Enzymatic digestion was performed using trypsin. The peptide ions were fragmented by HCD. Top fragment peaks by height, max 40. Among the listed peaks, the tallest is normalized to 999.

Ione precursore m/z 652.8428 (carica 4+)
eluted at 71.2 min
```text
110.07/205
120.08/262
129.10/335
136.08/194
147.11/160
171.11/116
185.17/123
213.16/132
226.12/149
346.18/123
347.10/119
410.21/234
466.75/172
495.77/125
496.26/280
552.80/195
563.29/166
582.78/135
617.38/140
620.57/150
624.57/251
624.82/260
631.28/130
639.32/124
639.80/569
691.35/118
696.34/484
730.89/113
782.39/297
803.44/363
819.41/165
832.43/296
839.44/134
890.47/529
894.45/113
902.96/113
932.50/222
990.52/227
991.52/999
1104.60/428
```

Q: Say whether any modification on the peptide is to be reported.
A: The answer is no.

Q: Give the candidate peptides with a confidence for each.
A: IPQSHIQQICENILTSGENLSRK
Probability correct: 0.98

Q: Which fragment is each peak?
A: 110.07 immonium H, 129.10 y1-H2O, 147.11 y1, 226.12 int PQ, 347.10 int CEN, 466.75 b8++, 496.26 y9++, 552.80 y10++, 563.29 b5, 624.57 y22++++, 624.82 y22++++ isotope, 639.32 b11++, 691.35 int PQSHIQ, 696.34 b12++, 730.89 y13++, 782.39 y14++, 803.44 y7, 832.43 y22+++, 890.47 y8, 894.45 b16-H2O++, 902.96 y16++, 932.50 b8, 991.52 y9, 1104.60 y10